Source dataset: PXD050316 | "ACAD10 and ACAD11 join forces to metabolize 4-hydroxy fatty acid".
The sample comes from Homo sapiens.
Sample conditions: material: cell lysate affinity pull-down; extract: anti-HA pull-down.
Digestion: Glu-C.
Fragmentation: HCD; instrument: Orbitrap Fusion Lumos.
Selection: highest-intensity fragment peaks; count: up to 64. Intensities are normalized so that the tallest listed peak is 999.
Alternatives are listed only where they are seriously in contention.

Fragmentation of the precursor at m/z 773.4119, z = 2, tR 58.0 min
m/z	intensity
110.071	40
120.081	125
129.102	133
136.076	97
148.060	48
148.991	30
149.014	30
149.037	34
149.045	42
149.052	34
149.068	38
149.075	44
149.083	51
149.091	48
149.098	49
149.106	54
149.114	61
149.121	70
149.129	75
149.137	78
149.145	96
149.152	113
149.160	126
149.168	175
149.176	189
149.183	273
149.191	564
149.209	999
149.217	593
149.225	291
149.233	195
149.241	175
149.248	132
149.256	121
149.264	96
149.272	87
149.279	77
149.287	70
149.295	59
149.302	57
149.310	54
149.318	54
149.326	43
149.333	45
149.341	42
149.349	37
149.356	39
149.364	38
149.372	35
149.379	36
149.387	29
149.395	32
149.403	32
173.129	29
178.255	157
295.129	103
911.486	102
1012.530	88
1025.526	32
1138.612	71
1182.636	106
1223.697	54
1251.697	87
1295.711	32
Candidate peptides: no peptide assigned
Neutral mass: 1544.809 Da